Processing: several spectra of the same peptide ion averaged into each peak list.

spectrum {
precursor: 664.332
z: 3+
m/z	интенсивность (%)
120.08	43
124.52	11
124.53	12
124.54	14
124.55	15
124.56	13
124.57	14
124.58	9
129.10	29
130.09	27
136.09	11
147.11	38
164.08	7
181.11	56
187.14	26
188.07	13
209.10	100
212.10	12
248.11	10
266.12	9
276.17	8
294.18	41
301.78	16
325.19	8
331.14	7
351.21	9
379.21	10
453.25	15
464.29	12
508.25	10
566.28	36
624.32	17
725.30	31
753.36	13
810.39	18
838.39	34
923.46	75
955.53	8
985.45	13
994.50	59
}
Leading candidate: TPNIQIIH[Phospho]AGLEC[Carbamidomethyl]GLFK (0.90)
Elemental formula: C86H140N23O27PS
Monoisotopic mass: 1989.9747 Da
Protein's organism: Escherichia coli
Order taken from the database: T1-H8, G10-L11, G14-L15
Labelled peaks:
120.08	imm F
129.10	y1-H2O+
130.09	y1-NH3+
147.11	y1+
276.17	y2-H2O+
294.18	y2+
325.19	internal PNI
331.14	internal C[Carbamidomethyl]GL
453.25	internal PNIQ
464.29	y4+
624.32	y5+
753.36	y6+
923.46	y8+
994.50	y9+

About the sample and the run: Organism(s): Escherichia coli. Ions fragmented via HCD.